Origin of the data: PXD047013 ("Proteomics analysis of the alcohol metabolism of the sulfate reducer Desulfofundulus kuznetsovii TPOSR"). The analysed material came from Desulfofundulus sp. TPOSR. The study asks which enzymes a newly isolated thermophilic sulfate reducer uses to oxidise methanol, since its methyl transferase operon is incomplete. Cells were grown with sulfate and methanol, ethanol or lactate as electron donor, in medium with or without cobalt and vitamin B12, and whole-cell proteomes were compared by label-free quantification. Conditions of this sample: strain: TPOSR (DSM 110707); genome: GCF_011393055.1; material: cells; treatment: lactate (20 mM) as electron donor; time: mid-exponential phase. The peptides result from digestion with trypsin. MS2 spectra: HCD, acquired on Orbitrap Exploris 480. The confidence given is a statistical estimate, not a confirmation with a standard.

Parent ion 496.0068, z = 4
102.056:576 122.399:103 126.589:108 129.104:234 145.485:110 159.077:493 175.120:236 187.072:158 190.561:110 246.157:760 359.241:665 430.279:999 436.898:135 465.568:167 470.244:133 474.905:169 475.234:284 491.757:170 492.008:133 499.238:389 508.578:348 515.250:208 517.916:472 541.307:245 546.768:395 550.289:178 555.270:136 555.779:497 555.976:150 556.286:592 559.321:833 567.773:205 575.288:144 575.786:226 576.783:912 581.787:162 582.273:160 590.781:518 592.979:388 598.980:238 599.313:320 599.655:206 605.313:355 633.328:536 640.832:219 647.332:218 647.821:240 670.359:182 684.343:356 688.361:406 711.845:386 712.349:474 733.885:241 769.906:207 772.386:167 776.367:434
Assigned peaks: no assignments
Top candidate: no reliable match
Precursor neutral mass: 1979.998 Da